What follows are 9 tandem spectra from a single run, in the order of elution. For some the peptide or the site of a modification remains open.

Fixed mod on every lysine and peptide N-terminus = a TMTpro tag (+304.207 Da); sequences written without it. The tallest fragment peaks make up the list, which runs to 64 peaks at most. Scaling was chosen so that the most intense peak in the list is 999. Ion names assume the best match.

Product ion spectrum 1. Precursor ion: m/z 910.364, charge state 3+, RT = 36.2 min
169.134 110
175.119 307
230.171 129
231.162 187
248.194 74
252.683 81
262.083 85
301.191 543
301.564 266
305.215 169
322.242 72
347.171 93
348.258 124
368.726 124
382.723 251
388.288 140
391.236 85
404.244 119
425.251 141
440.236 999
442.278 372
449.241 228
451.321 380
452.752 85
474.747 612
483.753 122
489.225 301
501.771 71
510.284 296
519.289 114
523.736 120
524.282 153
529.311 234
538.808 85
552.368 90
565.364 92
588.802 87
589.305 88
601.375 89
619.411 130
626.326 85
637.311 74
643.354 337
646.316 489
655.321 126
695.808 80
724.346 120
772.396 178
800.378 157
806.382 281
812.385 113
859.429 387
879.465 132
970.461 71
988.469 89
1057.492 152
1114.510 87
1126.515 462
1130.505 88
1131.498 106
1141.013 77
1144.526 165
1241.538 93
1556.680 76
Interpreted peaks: 440.236 (b5-H3PO4(2+)), 301.191 (b3-H3PO4(2+)), 859.429 (y8), 442.278 (y4), 643.354 (y6), 175.119 (y1), 489.225 (b5(2+)), 382.723 (b4-H3PO4(2+)), 529.311 (y5), 231.162 (b1(2+)), 772.396 (y7), 305.215 (whole tag), 1057.492 (y10-H3PO4), 425.251 (y4-NH3), 879.465 (b5-H3PO4), 655.321 (b9-H3PO4(2+)), 483.753 (b6-H3PO4(2+)), 523.736 (b6-H2O(2+)), 601.375 (b3-H3PO4), 988.469 (y9), 626.326 (y6-NH3), 970.461 (y9-H2O)
Leading candidate: RAS[+79.9663]YDSVEDS[+79.9663]S[+79.9663]ESENSPVAR [0.45]; or RAS[+79.9663]YDS[+79.9663]VEDSS[+79.9663]ESENSPVAR [0.45]; or RAS[+79.9663]YDS[+79.9663]VEDS[+79.9663]SESENSPVAR [0.05]
Too few site-determining ions to place the modification firmly.

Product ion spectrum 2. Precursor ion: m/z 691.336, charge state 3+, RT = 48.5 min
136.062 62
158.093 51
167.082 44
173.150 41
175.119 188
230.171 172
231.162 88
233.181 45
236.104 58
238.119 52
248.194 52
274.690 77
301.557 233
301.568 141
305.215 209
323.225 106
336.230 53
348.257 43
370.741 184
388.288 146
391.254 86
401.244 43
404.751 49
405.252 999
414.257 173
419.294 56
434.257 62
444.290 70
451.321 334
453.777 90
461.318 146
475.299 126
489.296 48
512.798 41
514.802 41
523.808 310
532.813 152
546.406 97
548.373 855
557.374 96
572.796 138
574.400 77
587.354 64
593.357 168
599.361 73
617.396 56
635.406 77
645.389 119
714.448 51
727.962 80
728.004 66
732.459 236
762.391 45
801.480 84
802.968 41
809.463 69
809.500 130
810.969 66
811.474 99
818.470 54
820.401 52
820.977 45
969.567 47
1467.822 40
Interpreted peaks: 548.373 (y2), 451.321 (y1), 732.459 (y4), 305.215 (whole tag), 370.741 (b4-H3PO4(2+)), 461.318 (b1), 546.406 (a2), 557.374 (b2-NH3), 231.162 (b1(2+)), 801.480 (y5-H3PO4), 635.406 (y3), 274.690 (y2(2+)), 574.400 (b2), 617.396 (y3-H2O), 336.230 (b3(2+)), 714.448 (y4-H2O), 969.567 (y7-H3PO4), 401.244 (y5-H3PO4(2+))
Leading candidate: RLPS[+79.9663]S[+79.9663]PAS[+79.9663]PSPK [0.98]

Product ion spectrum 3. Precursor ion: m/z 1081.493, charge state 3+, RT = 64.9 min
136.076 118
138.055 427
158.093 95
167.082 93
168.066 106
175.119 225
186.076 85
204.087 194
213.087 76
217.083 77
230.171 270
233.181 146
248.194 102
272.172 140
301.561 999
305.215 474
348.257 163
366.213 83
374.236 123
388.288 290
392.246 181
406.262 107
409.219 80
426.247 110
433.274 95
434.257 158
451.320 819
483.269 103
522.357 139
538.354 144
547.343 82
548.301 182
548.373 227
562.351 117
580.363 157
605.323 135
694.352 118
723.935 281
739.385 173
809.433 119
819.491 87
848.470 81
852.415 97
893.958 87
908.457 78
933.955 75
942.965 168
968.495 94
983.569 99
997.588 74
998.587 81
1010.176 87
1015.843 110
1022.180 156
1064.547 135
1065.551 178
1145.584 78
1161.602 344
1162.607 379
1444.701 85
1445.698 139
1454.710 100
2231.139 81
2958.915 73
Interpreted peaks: 305.215 (whole tag), 1162.607 (y12 13C), 1161.602 (y12), 175.119 (y1), 1065.551 (y11 13C), 739.385 (y8), 434.257 (b1), 1064.547 (y11), 136.076 (immonium Y), 694.352 (b9-H3PO4(2+)), 426.247 (y4), 406.262 (a1), 483.269 (y5), 158.093 (y1-NH3), 547.343 (b2), 409.219 (y4-NH3)
Leading candidate: ELHYGREES[+79.9663]GEQLS[+79.9663]PPVEAGQGPPGR via the M+2 peak [0.85]; or something else [0.15]

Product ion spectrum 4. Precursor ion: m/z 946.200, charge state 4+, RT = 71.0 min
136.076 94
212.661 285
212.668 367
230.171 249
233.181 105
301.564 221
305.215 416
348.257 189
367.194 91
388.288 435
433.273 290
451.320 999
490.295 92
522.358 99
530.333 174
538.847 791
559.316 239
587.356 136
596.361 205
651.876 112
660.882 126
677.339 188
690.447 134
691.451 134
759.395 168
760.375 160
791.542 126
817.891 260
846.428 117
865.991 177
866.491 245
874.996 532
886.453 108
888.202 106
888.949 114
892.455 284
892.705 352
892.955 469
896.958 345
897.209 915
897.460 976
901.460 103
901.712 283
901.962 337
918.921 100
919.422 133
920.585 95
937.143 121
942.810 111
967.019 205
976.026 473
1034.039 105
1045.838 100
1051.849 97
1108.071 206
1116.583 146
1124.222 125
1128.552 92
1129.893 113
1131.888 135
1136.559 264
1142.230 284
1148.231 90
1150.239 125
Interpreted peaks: 451.320 (y1), 538.847 (y6(2+)), 874.996 (y12(2+)), 976.026 (y14(2+)), 305.215 (whole tag), 433.273 (b1), 866.491 (y12-NH3(2+)), 559.316 (b3-H3PO4), 596.361 (y7(2+)), 967.019 (y14-H2O(2+)), 677.339 (b10-H3PO4(2+)), 865.991 (y12-H2O(2+)), 530.333 (y6-NH3(2+)), 759.395 (b5-H3PO4), 1116.583 (y17-H3PO4(2+)), 587.356 (y7-H2O(2+)), 660.882 (y8(2+)), 791.542 (y4), 846.428 (b6-H3PO4), 651.876 (y8-H2O(2+)), 920.585 (y5), 136.076 (immonium Y), 490.295 (b2)
Leading candidate: QGS[+79.9663]AESYTSRPS[+79.9663]DSDVSLEEDREALRK via the M+1 peak [0.40]; or QGS[+79.9663]AESYTSRPSDS[+79.9663]DVSLEEDREALRK via the M+1 peak [0.20]; or QGS[+79.9663]AESYTSRPSDSDVS[+79.9663]LEEDREALRK via the M+1 peak [0.15]; or QGS[+79.9663]AESYTS[+79.9663]RPSDSDVSLEEDREALRK via the M+1 peak [0.05]; or something else [0.20]
Too few site-determining ions to place the modification firmly.

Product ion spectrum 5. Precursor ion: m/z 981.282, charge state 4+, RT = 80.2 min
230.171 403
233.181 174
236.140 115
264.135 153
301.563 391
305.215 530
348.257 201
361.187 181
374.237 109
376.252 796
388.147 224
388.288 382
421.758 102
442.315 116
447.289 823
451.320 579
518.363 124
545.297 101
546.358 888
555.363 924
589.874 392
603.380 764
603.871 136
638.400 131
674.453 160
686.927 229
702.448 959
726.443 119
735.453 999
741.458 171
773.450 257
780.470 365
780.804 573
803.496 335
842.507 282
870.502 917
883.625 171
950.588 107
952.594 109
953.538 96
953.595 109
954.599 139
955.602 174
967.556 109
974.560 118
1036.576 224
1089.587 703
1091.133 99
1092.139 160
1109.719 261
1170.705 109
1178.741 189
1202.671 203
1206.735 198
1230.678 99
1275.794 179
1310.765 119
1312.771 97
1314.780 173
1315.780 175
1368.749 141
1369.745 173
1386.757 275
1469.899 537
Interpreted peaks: 735.453 (y8-H3PO4(2+)), 702.448 (b5), 555.363 (y4(2+)), 870.502 (internal-PPNKE), 546.358 (b3), 447.289 (b2), 376.252 (b1), 603.380 (b4), 1089.587 (b9), 451.320 (y1), 1469.899 (y8-H3PO4), 305.215 (whole tag), 589.874 (y5-H3PO4(2+)), 803.496 (b6), 842.507 (b7-H2O), 1386.757 (b12-H3PO4), 1109.719 (y4), 773.450 (internal-PNKE), 686.927 (y7-H3PO4(2+)), 388.147 (internal-TGND), 1202.671 (b10), 348.257 (a1), 1178.741 (y5-H3PO4), 1275.794 (y6-H3PO4), 741.458 (internal-PPNK), 883.625 (y2), 674.453 (a5), 638.400 (y6-H3PO4(2+)), 518.363 (a3), 974.560 (b8), 442.315 (y2(2+)), 967.556 (internal-PPNKEP)
Leading candidate: AAVGVTGNDITT[+79.9663]PPNKEPPPS[+79.9663]PEKK via the M+1 peak [0.80]; or AAVGVTGNDIT[+79.9663]TPPNKEPPPS[+79.9663]PEKK via the M+1 peak [0.15]
Too few site-determining ions to place the modification firmly.

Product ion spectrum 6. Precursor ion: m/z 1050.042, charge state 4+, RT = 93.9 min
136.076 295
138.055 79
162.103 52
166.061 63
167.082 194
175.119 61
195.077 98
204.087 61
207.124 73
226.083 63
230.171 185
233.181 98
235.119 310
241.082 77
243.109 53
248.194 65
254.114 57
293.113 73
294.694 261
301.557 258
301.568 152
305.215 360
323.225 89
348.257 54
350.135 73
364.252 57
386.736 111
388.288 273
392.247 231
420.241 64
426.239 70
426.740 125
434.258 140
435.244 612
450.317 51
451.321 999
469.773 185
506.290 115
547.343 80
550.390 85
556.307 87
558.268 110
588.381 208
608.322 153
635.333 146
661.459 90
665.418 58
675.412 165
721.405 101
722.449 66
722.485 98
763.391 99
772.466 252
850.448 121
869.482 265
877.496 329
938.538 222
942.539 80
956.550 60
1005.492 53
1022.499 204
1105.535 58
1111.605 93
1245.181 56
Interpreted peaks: 451.321 (y1), 305.215 (whole tag), 294.694 (y2(2+)), 772.466 (y4), 392.247 (b1), 938.538 (y6-H3PO4), 588.381 (y2), 1022.499 (b7), 469.773 (y6-H3PO4(2+)), 675.412 (y3), 608.322 (b3), 850.448 (b5), 386.736 (y4(2+)), 721.405 (b4), 1105.535 (b8-H3PO4), 364.252 (a1)
Leading candidate: SSELEGDT[+79.9663]ITLKPRPSADLTNSSAPS[+79.9663]PSHK via the M+2 peak [0.20]; or SSELEGDTITLKPRPSADLTNS[+79.9663]SAPS[+79.9663]PSHK via the M+2 peak [0.15]; or SSELEGDTITLKPRPS[+79.9663]ADLTNSSAPS[+79.9663]PSHK via the M+2 peak [0.10]; or SSELEGDTITLKPRPSADLT[+79.9663]NSSAPS[+79.9663]PSHK via the M+2 peak [0.10]; or something else [0.45]
Too few site-determining ions to place the modification firmly.

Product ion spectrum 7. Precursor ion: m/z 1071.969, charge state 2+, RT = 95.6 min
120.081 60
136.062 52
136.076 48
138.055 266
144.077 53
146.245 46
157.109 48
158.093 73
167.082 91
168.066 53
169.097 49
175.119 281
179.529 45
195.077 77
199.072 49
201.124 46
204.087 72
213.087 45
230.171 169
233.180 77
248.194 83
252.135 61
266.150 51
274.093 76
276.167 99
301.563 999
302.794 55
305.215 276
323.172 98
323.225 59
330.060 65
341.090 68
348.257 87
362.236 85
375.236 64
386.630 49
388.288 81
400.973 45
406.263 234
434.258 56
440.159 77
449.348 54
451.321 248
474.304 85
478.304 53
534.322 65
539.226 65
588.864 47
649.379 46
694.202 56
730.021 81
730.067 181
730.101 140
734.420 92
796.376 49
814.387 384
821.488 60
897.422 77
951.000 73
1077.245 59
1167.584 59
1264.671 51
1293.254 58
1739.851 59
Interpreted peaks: 814.387 (y6), 175.119 (y1), 305.215 (whole tag), 406.263 (b1), 276.167 (y2), 474.304 (y4), 440.159 (internal-PY[+79.9663]V), 897.422 (y7-H3PO4), 158.093 (y1-NH3), 539.226 (internal-PY[+79.9663]VV), 534.322 (b3), 375.236 (y3), 120.081 (immonium F), 796.376 (y6-H2O), 157.109 (y1-H2O), 136.076 (immonium Y)
Leading candidate: TAGTSFM[+15.9949]MT[+79.9663]PY[+79.9663]VVTR via the M+1 peak [0.45]; or TAGT[+79.9663]SFM[+15.9949]MTPY[+79.9663]VVTR via the M+1 peak [0.10]; or TAGTS[+79.9663]FM[+15.9949]MTPY[+79.9663]VVTR via the M+1 peak [0.05]; or something else [0.40]
Too few site-determining ions to place the modification firmly.

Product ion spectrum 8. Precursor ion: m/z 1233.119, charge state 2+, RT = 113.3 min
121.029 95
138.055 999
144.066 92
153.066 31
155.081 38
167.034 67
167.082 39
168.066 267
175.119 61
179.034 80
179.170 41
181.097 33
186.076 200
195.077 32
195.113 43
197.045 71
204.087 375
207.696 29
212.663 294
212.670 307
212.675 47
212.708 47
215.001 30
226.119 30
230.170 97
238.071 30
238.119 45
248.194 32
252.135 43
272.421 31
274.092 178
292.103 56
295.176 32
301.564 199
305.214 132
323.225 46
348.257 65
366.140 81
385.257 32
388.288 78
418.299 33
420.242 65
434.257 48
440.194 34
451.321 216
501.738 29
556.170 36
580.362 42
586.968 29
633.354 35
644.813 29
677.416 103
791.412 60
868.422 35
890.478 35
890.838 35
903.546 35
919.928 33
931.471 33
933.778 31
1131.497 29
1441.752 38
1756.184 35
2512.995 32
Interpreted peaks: 451.321 (y1), 305.214 (whole tag), 677.416 (y3), 420.242 (b1), 791.412 (b4), 580.362 (y2), 890.478 (b5)
Leading candidate: DLEEVTMQLQDT[+79.9663]PEK via the M+1 peak [0.55]; or DLEEVT[+79.9663]MQLQDTPEK via the M+1 peak [0.15]; or something else [0.30]
Too few site-determining ions to place the modification firmly.

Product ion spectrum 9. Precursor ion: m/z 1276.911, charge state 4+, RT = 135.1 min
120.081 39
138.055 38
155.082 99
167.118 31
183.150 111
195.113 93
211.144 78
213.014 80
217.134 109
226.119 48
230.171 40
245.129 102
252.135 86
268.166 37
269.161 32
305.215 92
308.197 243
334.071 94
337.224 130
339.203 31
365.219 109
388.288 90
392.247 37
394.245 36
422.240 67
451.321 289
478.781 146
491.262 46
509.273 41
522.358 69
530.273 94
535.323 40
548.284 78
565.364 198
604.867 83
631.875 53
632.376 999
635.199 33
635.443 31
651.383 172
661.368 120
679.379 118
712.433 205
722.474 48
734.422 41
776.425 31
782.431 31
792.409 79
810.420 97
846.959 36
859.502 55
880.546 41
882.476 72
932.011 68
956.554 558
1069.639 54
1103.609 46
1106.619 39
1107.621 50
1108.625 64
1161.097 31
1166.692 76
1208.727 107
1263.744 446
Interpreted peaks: 632.376 (y8(2+)), 956.554 (y5), 1263.744 (y8), 451.321 (y1), 308.197 (internal-PPL), 712.433 (y3), 565.364 (y2), 478.781 (y5(2+)), 183.150 (internal-IP-CO), 217.134 (internal-PF-CO), 365.219 (internal-IPGP), 1208.727 (b5), 245.129 (internal-PF), 155.082 (internal-PG), 195.113 (internal-PP), 305.215 (whole tag), 252.135 (internal-PGP), 604.867 (b5(2+)), 211.144 (internal-IP), 1166.692 (y7), 882.476 (b10(2+)), 932.011 (b11(2+)), 422.240 (internal-PGPLG), 859.502 (y4), 1069.639 (y6), 509.273 (internal-PGPLGS), 535.323 (y6(2+)), 120.081 (immonium F), 268.166 (internal-IPG), 392.247 (b1), 846.959 (b9(2+)), 167.118 (internal-PP-CO), 1161.097 (b16-H3PO4(2+)), 782.431 (b8(2+)), 776.425 (b4)
Leading candidate: SQQQKPEEEAVSSSQS[+79.9663]PTATEIPGPLGSGLMPPLPFFNK via the M+1 peak [0.40]; or SQQQKPEEEAVSSS[+79.9663]QSPTATEIPGPLGSGLMPPLPFFNK via the M+1 peak [0.15]; or SQQQKPEEEAVSS[+79.9663]SQSPTATEIPGPLGSGLMPPLPFFNK via the M+1 peak [0.10]; or SQQQKPEEEAVS[+79.9663]SSQSPTATEIPGPLGSGLMPPLPFFNK via the M+1 peak [0.10]; or something else [0.25]
Too few site-determining ions to place the modification firmly.

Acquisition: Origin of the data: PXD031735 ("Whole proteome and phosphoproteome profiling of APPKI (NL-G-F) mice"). The biological material was derived from Mus musculus. Sample details: material: brain. Cleavage enzyme: trypsin. Tandem mass spectra were obtained on Q Exactive HF by means of HCD fragmentation.